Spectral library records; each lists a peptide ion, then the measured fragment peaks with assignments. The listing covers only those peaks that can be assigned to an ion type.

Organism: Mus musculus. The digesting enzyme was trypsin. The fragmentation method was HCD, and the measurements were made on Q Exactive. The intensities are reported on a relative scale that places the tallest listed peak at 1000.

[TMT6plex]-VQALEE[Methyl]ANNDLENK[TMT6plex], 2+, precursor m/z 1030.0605
```
1. [101.071,13] = imm(Q)
2. [230.171,1000] = tag ion
3. [243.135,14] = internal LE
4. [301.244,199] = a1
5. [329.239,230] = b1
6. [376.276,201] = y1
7. [429.302,50] = a2
8. [457.298,250] = b2
9. [473.293,19] = y2-NH3
10. [490.320,126] = y2
11. [500.341,53] = a3
12. [528.335,194] = b3
13. [601.346,12] = y3-H2O
14. [613.422,19] = a4
15. [619.363,58] = y3
16. [641.418,95] = b4
17. [732.447,140] = y4
18. [742.465,19] = a5
19. [770.463,120] = b5
20. [913.523,69] = b6
21. [984.551,13] = b7
22. [985.562,13] = b7 13C
23. [1021.545,13] = precursor-NH3²⁺
24. [1022.046,18] = precursor-NH3²⁺ 13C
25. [1146.591,13] = y8
26. [1147.600,15] = y8 13C
```
Certainty: probable